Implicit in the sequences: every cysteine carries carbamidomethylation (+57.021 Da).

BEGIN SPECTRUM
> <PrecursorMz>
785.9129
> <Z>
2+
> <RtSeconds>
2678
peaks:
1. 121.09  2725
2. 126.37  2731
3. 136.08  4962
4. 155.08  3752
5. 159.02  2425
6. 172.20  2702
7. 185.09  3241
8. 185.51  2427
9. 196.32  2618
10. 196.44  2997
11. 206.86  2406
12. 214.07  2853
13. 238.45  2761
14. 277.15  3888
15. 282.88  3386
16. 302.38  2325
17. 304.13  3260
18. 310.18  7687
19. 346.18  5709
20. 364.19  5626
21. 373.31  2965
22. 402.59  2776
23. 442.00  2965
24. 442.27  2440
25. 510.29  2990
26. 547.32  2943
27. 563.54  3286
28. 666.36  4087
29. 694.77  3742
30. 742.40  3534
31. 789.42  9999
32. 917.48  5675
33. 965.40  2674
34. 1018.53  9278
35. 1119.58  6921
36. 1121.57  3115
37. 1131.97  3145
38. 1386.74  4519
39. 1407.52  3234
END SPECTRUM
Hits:
1. SPGPLTTQGGQLTASR, 0.90
PTMs: none
Calculated monoisotopic mass: 1569.8111 Da
Mass error: +0.1 ppm
Intensity explained: 31%
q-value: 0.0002
Source protein: LIM domain and actin-binding protein 1-like (LOC115584052, A0A671YEX2)
Residues: 117-132
Taxon: Sparus aurata
Measured neutral mass: 1569.811 Da
Fragment annotation:
b2 185.09
y5 547.32
y15(2+) 742.40
y8 789.42
y9 917.48
y10 1018.53
y11 1119.58
y14 1386.74

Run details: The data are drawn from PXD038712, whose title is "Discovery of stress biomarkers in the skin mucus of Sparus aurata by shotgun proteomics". Sample origin: Sparus aurata. Experimental condition: material: skin mucus; treatment: hypoxia. Protein cleavage by trypsin. Measurements were performed with Q Exactive as the instrument.